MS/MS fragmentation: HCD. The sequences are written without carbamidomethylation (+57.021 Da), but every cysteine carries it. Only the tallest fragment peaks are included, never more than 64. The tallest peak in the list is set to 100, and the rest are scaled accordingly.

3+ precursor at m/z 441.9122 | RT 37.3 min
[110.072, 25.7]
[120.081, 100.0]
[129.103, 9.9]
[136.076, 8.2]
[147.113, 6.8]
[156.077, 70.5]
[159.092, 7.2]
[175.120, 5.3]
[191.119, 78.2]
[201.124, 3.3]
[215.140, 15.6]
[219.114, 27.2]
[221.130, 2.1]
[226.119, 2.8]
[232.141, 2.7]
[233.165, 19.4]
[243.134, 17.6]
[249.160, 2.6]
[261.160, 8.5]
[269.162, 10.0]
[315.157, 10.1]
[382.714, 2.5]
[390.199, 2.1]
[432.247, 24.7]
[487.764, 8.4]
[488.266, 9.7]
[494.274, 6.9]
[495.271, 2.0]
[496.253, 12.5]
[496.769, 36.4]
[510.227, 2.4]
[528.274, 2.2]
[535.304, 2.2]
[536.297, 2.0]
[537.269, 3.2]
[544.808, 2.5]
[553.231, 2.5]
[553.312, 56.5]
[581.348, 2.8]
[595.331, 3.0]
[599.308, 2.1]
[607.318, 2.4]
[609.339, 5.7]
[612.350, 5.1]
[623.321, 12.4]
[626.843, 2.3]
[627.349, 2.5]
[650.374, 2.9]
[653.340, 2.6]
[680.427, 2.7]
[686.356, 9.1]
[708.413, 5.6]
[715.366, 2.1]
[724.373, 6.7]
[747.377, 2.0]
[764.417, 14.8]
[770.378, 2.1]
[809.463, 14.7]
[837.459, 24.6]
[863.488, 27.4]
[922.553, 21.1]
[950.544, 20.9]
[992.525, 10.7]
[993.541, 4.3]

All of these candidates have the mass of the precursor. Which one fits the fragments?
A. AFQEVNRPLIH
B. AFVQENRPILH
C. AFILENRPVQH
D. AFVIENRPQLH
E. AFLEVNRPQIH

Candidate E: AFLEVNRPQIH.

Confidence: 99%
Matched peaks: 120.081 immonium F | 191.119 a2 | 156.077 y1 | 553.312 y9²⁺ | 496.769 y8²⁺ | 863.488 y7 | 219.114 b2 | 110.072 immonium H | 432.247 y7²⁺ | 233.165 int. FL-CO | 243.134 int. LE | 215.140 int. LE-CO | 764.417 y6 | 992.525 y8 | 269.162 y2 | 488.266 y8-H2O²⁺ M+1 | 261.160 int. FL | 487.764 y8-H2O²⁺ | 494.274 y4 | 650.374 y5 | 226.119 int. PQ | 627.349 y10²⁺ M+1 | 382.714 y6²⁺ | 626.843 y10²⁺